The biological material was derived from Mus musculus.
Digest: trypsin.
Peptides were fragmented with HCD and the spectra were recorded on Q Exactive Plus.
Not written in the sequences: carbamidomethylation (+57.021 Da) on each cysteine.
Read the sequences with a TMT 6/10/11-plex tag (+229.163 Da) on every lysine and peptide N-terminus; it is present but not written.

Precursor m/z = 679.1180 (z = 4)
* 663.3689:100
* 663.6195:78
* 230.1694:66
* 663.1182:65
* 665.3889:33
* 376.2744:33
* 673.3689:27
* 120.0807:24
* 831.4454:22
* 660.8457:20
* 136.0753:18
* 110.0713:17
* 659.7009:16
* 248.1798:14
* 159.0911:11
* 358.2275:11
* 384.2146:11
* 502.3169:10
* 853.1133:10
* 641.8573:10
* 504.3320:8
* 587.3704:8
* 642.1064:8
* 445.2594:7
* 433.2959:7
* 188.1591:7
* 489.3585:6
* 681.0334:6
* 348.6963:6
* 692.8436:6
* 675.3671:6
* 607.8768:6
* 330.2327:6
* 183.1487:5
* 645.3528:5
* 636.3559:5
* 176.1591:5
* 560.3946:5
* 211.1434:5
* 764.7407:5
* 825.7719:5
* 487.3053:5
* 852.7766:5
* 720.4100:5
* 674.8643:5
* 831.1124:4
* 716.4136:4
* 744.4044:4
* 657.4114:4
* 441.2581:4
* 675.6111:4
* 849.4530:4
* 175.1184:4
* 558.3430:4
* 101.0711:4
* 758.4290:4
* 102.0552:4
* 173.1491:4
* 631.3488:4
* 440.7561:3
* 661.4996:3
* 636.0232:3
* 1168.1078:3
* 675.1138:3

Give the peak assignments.
376.27,y1
504.33,y2
692.84,y8++
681.03,y12+++
358.23,b1
445.26,b2
558.34,b3
673.37,b4
744.40,b5
607.88,b7++
665.39,b8++
758.43,b9++
645.35,b12+++
487.31,y2-NH3
587.37,y3-CH4SO
660.85,y8-CH4SO++
330.23,a1
716.41,a5
663.12,p-CH4SO++++
674.86,p-NH3++++
657.41,int. DALK
101.07,Q immonium
102.06,E immonium
120.08,F immonium
159.09,W immonium
230.17,intact tag
663.37,p-CH4SO++++ iso1
663.62,p-CH4SO++++ iso2
675.11,p-NH3++++ iso1
675.37,p-NH3++++ iso2

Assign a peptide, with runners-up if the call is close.
QSIDALKDWFRDEM[+15.9949]QK
Reliability: firm

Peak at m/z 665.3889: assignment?
At m/z 665.3889: b8++, corresponding to the first 8 residues (QSIDALKD), charge 2+.

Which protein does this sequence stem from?
Eukaryotic translation initiation factor 5B (Eif5b, Q05D44), residues 1185 to 1200.

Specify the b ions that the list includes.
b1, b2, b3, b4, b5, b7, b8, b9 and b12.

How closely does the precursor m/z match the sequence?
Against the calculated m/z of 679.1201, the error is -3.1 ppm.